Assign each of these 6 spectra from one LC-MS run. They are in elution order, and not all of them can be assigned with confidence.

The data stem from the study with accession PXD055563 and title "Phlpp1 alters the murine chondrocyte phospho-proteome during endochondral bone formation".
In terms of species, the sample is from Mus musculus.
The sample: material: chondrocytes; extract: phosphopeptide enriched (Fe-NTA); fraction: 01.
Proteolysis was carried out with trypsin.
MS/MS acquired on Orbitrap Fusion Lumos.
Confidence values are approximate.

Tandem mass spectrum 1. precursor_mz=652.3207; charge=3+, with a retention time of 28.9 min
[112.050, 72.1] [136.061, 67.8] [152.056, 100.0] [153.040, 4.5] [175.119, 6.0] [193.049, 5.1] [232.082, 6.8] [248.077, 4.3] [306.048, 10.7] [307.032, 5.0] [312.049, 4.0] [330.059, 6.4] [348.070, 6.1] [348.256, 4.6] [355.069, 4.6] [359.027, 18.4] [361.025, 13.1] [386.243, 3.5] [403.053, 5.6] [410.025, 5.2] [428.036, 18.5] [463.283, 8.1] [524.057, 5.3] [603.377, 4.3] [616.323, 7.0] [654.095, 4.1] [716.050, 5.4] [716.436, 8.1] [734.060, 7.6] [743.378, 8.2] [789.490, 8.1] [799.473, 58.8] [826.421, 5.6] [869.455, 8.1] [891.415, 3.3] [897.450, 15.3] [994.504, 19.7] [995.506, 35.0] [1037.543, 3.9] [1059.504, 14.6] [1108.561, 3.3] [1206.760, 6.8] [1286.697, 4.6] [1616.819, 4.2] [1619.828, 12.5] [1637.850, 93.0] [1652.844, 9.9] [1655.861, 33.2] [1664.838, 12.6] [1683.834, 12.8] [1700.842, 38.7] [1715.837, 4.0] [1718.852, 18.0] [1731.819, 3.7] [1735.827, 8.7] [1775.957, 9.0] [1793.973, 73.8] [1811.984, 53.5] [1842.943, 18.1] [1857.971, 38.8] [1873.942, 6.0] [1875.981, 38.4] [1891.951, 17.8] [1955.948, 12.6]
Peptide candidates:
1) [+304.2071]-SAPRT[+79.9663]PAM[+15.9949]QPAGSAGR (confidence 90%)
Calculated monoisotopic mass: 1953.9417 Da | Share of listed intensity explained: 12%
Assigned peaks: 799.473 b5-98; 994.504 b6; 897.450 b5; 743.378 y8; 716.436 b4; 869.455 a5; 463.283 b2; 175.119 y1; 826.421 y9-64

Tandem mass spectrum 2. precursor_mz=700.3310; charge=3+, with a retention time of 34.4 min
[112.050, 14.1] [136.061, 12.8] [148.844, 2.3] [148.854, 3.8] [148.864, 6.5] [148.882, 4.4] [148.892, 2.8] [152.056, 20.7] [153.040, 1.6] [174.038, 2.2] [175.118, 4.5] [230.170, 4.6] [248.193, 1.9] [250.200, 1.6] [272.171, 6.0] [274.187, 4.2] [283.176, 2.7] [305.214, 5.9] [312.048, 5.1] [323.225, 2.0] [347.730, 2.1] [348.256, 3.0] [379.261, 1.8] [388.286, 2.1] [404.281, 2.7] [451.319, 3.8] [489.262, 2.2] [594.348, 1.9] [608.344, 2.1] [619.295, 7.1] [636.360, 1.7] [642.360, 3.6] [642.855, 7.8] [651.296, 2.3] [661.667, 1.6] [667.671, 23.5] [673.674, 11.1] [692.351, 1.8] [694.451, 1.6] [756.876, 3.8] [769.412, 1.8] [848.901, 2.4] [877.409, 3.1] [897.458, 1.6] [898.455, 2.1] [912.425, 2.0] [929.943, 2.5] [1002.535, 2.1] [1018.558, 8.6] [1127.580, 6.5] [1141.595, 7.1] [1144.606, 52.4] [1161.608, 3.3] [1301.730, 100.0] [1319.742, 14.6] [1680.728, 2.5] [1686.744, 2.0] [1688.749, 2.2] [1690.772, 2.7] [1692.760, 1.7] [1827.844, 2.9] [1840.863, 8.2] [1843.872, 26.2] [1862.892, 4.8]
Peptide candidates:
1) [+304.2071]-S[+79.9663]DESGAEETDK[+304.2071]SR (confidence 80%)
2) [+304.2071]-SDESGAEET[+79.9663]DK[+304.2071]SR (confidence 5%)
3) anything else (confidence 15%)
The site of the modification is ambiguous.
Assigned peaks (top candidate): 667.671 precursor-98^3; 305.214 whole tag; 175.118 y1; 756.876 y11^2; 489.262 b2-98; 347.730 y3^2; 692.351 y10^2; 694.451 y3

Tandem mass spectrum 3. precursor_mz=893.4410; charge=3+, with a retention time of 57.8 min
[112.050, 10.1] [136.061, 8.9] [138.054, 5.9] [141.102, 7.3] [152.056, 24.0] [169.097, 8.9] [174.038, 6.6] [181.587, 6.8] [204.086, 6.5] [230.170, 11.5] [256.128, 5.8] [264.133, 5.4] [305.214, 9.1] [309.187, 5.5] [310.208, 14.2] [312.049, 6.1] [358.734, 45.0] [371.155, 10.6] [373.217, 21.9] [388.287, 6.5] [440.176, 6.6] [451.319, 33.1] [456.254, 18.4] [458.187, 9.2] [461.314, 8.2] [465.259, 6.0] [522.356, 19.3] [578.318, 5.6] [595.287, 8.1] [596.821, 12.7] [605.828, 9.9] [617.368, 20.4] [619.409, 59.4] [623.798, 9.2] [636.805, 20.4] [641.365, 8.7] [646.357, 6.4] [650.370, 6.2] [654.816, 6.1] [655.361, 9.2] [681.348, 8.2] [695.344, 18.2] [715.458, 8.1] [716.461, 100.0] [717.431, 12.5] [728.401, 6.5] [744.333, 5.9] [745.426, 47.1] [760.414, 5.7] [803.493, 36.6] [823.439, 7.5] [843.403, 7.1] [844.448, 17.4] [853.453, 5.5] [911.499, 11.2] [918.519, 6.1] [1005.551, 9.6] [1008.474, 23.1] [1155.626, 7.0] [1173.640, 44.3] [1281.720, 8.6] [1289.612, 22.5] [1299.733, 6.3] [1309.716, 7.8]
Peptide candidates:
1) [+304.2071]-RSS[+79.9663]QPSPTT[+79.9663]VPASDSPPAK[+304.2071] (confidence 25%)
2) [+304.2071]-RS[+79.9663]SQPSPTT[+79.9663]VPASDSPPAK[+304.2071] (confidence 20%)
3) [+304.2071]-RSS[+79.9663]QPSPT[+79.9663]TVPASDSPPAK[+304.2071] (confidence 20%)
4) [+304.2071]-RS[+79.9663]SQPSPT[+79.9663]TVPASDSPPAK[+304.2071] (confidence 15%)
5) anything else (confidence 20%)
The site of the modification is ambiguous.
Assigned peaks (top candidate): 716.461 y4; 619.409 y3; 745.426 b4-98; 358.734 y4^2; 1173.640 y9; 803.493 y5; 451.319 y1; 373.217 b4-98^2; 617.368 b3-98; 522.356 y2; 310.208 y3^2; 371.155 internal PASD; 1005.551 y7; 458.187 internal PASDS; 305.214 whole tag; 169.097 internal PA; 461.314 b1; 141.102 internal PA-28; 843.403 b4; 1155.626 y9-18; 654.816 b9-98^2; 918.519 y6; 465.259 b6-98^2; 744.333 b10-18^2; 256.128 internal PAS; 578.318 y9-18^2; 309.187 b3-98^2

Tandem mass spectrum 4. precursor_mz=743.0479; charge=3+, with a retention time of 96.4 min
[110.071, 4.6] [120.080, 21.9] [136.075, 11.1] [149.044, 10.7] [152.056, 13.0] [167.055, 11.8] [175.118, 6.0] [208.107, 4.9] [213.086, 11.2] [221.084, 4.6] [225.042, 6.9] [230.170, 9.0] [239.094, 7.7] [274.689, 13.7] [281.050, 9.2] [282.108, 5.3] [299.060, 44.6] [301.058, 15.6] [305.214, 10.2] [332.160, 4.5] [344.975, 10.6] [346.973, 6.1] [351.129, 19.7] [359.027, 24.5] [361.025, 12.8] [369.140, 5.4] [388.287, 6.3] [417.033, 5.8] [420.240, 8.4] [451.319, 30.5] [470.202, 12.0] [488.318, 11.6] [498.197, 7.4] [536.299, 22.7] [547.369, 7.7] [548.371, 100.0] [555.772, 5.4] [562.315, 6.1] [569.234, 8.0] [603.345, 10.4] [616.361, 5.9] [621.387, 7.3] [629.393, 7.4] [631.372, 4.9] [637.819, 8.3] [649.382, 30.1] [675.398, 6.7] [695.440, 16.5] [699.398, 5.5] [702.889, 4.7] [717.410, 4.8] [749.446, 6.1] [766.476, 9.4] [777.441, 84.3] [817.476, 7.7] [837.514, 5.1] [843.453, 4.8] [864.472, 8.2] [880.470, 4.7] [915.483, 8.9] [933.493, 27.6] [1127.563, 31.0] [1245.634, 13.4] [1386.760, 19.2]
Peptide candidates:
1) [+304.2071]-GSSLQSS[+79.9663]PDFAAFPK[+304.2071] (confidence 98%)
Calculated monoisotopic mass: 2226.1219 Da | Share of listed intensity explained: 47%
Assigned peaks: 548.371 y2; 777.441 b5; 451.319 y1; 649.382 b4; 933.493 b7-98; 536.299 b3; 120.080 Imm-F; 695.440 y3; 274.689 y2^2; 213.086 internal PD; 305.214 whole tag; 766.476 y4; 864.472 b6; 621.387 a4; 749.446 y4-17; 837.514 y5; 631.372 b4-18

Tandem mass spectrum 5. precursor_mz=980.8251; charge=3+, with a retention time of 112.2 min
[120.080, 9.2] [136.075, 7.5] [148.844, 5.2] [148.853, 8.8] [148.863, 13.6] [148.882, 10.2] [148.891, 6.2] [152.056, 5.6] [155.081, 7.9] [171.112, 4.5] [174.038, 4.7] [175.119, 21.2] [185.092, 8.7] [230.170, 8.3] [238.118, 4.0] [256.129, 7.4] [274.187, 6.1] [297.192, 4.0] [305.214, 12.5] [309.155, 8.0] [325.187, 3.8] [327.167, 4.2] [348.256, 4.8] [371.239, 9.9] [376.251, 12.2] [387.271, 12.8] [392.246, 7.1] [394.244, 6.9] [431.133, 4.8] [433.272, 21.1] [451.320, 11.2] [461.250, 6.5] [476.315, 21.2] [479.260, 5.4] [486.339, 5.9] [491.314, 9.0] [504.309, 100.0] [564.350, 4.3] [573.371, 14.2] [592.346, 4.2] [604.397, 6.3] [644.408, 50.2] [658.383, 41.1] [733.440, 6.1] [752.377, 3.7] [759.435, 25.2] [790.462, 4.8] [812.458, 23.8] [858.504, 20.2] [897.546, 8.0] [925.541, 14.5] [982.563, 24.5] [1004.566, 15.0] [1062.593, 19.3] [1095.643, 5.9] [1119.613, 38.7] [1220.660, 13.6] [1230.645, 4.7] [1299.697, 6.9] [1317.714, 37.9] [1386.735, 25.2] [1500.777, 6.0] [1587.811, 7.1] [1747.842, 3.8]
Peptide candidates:
1) [+304.2071]-AGAPGPGLGIC[+57.0215]SNS[+79.9663]PTGGFVDASVLVR (confidence 98%)
Calculated monoisotopic mass: 2939.4537 Da | Share of listed intensity explained: 77%
Assigned peaks: 504.309 b3; 644.408 y6; 658.383 b5; 1119.613 y11; 1317.714 y13; 1386.735 y14-98; 759.435 y7; 982.563 b9; 812.458 b7; 476.315 a3; 175.119 y1; 433.272 b2; 858.504 y8; 1062.593 y10; 925.541 b8; 573.371 y5; 1220.660 y12; 387.271 y3; 305.214 whole tag; 376.251 b1; 120.080 Imm-F; 897.546 a8; 309.155 internal PGPG; 155.081 internal PG; 256.129 internal PTG; 1587.811 y16-98; 1299.697 y13-18; 274.187 y2; 1500.777 y15-98; 486.339 y4; 1095.643 b10; 479.260 internal PGPGLG; 348.256 a1; 171.112 internal GL; 238.118 internal PTG-18; 325.187 internal GPGL; 1747.842 y17-98

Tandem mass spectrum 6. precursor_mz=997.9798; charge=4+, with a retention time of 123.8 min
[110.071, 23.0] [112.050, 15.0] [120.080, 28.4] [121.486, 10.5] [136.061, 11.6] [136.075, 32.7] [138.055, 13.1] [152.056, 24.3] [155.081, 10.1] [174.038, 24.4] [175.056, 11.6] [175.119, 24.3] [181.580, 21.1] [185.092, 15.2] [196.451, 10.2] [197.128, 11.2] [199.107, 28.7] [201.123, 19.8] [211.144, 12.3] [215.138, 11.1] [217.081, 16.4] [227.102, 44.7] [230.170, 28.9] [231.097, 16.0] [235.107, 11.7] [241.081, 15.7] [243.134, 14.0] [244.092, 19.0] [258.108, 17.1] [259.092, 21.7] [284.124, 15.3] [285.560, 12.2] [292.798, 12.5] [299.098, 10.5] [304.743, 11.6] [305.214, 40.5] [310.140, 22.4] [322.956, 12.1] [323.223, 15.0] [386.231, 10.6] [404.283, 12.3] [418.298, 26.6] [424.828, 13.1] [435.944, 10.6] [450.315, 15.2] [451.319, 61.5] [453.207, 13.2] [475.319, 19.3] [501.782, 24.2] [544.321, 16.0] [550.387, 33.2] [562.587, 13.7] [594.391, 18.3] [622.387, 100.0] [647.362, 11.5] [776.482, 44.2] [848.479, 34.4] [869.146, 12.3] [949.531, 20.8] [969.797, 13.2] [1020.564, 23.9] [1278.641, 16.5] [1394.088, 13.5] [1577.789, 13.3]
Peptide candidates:
1) [+304.2071]-IGFPETAEEELEEIASENSDSIY[+79.9663]SSTPEVK[+304.2071] (confidence 20%)
2) [+304.2071]-IGFPETAEEELEEIASENSDSIYSST[+79.9663]PEVK[+304.2071] (confidence 20%)
3) [+304.2071]-IGFPETAEEELEEIASENSDSIYSS[+79.9663]TPEVK[+304.2071] (confidence 15%)
4) [+304.2071]-IGFPETAEEELEEIASENSDSIYS[+79.9663]STPEVK[+304.2071] (confidence 10%)
5) anything else (confidence 35%)
The site of the modification is ambiguous.
Assigned peaks (top candidate): 622.387 b3; 451.319 y1; 776.482 y4; 305.214 whole tag; 848.479 b5; 550.387 y2; 136.075 Imm-Y; 120.080 Imm-F; 418.298 b1; 1020.564 b7; 949.531 b6; 475.319 b2; 594.391 a3; 1278.641 b9